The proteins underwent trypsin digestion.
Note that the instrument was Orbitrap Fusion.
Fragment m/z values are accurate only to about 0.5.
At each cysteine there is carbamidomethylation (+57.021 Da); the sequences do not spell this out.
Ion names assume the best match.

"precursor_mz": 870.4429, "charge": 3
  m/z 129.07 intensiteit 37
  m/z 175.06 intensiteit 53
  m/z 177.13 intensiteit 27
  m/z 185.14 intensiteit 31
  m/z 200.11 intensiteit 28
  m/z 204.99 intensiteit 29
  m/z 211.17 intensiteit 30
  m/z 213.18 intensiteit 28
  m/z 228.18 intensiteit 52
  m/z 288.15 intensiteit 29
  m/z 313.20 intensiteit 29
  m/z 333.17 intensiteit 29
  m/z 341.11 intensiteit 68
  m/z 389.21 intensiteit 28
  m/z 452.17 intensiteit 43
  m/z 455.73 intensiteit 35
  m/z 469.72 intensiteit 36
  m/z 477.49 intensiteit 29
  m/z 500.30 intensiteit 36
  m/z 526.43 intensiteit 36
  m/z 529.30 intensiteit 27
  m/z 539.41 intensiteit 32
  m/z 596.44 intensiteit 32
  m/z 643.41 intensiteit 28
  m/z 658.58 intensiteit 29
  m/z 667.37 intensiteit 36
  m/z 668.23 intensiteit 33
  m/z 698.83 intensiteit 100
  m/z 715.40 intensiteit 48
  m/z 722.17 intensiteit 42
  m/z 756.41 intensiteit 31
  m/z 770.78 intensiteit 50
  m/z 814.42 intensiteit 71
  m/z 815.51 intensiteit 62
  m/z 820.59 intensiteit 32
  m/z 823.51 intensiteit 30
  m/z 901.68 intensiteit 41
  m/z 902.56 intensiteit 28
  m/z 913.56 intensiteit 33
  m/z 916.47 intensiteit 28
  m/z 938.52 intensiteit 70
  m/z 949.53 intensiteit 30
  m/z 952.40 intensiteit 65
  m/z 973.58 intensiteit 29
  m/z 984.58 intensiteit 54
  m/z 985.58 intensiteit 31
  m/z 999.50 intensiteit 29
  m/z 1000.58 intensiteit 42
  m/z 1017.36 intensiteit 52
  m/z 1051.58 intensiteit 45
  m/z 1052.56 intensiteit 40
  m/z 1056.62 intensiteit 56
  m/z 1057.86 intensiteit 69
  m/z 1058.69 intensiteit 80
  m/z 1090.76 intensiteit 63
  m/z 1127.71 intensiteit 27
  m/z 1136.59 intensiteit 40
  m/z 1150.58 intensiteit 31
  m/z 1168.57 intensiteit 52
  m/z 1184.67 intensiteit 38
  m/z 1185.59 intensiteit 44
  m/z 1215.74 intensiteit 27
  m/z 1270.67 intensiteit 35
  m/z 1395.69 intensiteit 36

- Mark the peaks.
  y1 +R (175.06), y3 +TI (389.21), y4 +H (526.43), y7 +SMA (815.51), y9 +PS (999.50), y9++ (500.30), y10 +G (1056.62), y11 +A (1127.71), y12 +G (1184.67), b6 (667.37), b9 +LSA (938.52), b9++ (469.72), b10 +L (1051.58), b11 +V (1150.58), y2 or a3 (288.15)

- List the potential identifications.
  SLDHDVLSALVQFGAGPSSMAHTIR (confidence 0.99)

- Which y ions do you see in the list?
  y1, y3, y4, y7, y9, y10, y11 and y12.